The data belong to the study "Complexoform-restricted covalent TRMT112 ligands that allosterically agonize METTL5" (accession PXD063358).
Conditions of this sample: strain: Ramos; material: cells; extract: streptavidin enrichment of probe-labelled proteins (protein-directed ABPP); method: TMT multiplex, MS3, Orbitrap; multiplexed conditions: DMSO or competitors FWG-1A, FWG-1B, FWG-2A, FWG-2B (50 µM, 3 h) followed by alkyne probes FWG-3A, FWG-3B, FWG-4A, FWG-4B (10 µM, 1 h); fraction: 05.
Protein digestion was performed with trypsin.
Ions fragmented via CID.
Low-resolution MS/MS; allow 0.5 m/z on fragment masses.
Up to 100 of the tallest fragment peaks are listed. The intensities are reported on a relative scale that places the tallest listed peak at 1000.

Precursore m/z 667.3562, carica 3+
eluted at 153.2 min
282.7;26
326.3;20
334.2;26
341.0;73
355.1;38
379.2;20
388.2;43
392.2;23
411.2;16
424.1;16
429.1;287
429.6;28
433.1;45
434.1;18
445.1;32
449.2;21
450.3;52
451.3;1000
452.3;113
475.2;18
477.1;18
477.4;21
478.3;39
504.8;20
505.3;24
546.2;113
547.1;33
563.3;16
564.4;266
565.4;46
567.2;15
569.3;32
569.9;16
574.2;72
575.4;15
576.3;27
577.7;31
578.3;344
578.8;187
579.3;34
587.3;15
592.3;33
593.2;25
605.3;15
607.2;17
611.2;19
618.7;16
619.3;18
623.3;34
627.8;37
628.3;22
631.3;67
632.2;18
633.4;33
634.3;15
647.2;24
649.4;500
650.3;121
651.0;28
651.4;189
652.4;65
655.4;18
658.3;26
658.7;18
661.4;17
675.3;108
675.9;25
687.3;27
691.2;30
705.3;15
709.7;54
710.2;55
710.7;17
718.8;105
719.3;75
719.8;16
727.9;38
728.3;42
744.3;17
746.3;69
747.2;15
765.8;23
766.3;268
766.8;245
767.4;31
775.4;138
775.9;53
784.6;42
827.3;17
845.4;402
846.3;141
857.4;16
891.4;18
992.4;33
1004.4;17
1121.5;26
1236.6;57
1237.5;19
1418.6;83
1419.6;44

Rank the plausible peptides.
ADM(ox)VIEAVFEDLSLK(tmtpro) - 99%

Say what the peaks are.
[(282.7, "y2^2"), (326.3, "y3^2"), (334.2, "b3"), (433.1, "b4"), (434.1, "b4 M+1"), (451.3, "y1"), (452.3, "y1 M+1"), (504.8, "y6^2"), (546.2, "b5"), (547.1, "b5 M+1"), (564.4, "y2"), (565.4, "y2 M+1"), (578.3, "y7^2"), (627.8, "y8^2"), (633.4, "y3-18"), (634.3, "y3-18 M+1"), (651.4, "y3"), (652.4, "y3 M+1"), (675.3, "b6"), (718.8, "b13^2"), (727.9, "y10^2"), (746.3, "b7"), (747.2, "b7 M+1"), (766.3, "b14-18^2"), (775.4, "b14^2"), (784.6, "y11^2"), (845.4, "b8"), (846.3, "b8 M+1"), (992.4, "b9"), (1121.5, "b10"), (1236.6, "b11"), (1237.5, "b11 M+1"), (1418.6, "b13-18"), (1419.6, "b13-18 M+1")]

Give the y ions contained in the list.
y1, y2, y3, y6, y7, y8, y10 and y11.

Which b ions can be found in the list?
b3, b4, b5, b6, b7, b8, b9, b10, b11, b13 and b14.